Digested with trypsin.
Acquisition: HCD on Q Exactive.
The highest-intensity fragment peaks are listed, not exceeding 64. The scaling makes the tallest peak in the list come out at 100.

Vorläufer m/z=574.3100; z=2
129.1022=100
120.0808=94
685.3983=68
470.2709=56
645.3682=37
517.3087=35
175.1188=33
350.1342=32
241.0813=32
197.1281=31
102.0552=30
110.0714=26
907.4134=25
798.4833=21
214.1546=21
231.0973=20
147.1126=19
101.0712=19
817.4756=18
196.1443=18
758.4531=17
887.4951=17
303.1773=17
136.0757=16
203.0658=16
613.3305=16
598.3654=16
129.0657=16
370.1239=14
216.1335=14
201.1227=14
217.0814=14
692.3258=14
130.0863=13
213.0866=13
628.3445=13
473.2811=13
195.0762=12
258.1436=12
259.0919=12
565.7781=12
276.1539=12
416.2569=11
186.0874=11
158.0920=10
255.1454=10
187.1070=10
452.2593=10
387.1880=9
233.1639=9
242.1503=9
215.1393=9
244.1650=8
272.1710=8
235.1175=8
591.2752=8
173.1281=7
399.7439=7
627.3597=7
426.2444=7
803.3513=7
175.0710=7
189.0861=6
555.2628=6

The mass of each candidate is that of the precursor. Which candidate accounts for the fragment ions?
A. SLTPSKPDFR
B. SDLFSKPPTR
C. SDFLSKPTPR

C fits best.

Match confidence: very high, 99%
Fragment annotation:
| m/z | ion |
|---|---|
| 120.0808 | Imm-F |
| 158.0920 | y1-NH3 |
| 175.0710 | a2 |
| 175.1188 | y1 |
| 203.0658 | b2 |
| 255.1454 | y2-NH3 |
| 272.1710 | y2 |
| 350.1342 | b3 |
| 399.7439 | y7++ |
| 452.2593 | y4-H2O |
| 470.2709 | y4 |
| 473.2811 | y8++ |
| 598.3654 | y5 |
| 685.3983 | y6 |
| 798.4833 | y7 |